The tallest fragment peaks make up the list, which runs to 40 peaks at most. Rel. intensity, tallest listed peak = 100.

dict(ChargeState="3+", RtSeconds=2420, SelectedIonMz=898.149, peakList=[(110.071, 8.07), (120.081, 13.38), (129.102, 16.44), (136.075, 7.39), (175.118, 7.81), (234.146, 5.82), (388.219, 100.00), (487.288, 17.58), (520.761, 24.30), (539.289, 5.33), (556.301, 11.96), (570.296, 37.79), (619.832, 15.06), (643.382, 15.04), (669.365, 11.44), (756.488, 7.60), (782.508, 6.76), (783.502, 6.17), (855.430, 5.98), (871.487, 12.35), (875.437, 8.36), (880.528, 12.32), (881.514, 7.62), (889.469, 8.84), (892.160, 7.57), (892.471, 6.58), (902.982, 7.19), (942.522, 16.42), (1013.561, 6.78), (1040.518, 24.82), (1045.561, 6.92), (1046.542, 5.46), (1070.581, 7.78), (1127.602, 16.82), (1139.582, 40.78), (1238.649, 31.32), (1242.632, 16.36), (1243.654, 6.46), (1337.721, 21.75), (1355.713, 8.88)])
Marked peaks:
m/z 234.146: y2 +SK
m/z 388.219: y4 +PG
m/z 487.288: y5 +V
m/z 643.382: y7 +GV
m/z 871.487: y9 +DL
m/z 942.522: y10 +A
m/z 1013.561: y11 +A
m/z 1070.581: y12 +G
m/z 1127.602: y13 +G
m/z 1242.632: y14 +D
m/z 1355.713: y15 +I
m/z 1040.518: b9
m/z 520.761: b9(2+)
m/z 1139.582: b10 +V
m/z 570.296: b10(2+)
m/z 1238.649: b11 +V
m/z 619.832: b11(2+)
m/z 1337.721: b12 +V
m/z 669.365: b12(2+)
m/z 129.102: y1-18
m/z 892.471: p-17(3+)
m/z 110.071: immonium H
m/z 120.081: immonium F
Call: VSQVIHDFNVVVIDGGAADLGVVPGSK 0.99
Modified residues: none
Residues the ladder does not order: V1-N9, D19-L20, G21-V22, P24-G25, S26-K27

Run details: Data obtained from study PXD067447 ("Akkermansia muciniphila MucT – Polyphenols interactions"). The biological material was derived from Akkermansia muciniphila ATCC BAA-835. Sample details: strain: MucT (ATCC BAA-835); material: cells; medium: basal medium; treatment: vehicle control; time: 21 h. The enzyme used for digestion was trypsin. Note that the data were acquired on Orbitrap Exploris 480 with HCD fragmentation.